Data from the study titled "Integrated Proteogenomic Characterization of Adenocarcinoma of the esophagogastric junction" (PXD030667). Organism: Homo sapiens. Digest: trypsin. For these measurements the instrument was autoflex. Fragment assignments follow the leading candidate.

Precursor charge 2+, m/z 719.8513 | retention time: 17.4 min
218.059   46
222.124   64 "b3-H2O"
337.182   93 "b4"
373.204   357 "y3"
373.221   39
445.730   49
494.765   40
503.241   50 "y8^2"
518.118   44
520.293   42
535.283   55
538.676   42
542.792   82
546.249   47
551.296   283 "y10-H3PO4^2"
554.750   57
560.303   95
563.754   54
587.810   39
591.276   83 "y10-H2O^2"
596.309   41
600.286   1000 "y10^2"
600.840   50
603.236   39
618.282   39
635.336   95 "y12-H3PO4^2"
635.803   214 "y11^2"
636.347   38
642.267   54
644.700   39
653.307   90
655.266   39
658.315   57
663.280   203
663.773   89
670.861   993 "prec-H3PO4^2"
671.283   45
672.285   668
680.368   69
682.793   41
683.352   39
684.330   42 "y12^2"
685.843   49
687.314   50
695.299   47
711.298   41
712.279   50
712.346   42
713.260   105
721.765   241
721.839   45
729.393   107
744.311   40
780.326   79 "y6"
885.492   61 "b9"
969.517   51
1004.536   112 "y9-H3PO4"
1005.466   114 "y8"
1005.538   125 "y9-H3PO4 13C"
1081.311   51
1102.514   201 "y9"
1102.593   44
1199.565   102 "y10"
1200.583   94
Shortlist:
1. APAPPPKPET[Phospho]PEK 99%
Modified residues: phosphorylation on T10 | Molecular formula: C62H100N15O22P | Calculated mass: 1437.6905 Da | Share of listed intensity explained: 54% | Bonds covered: 8 of 12 | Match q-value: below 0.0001 | Order not shown by the fragments: P6-K7, P8-E9, P11-K13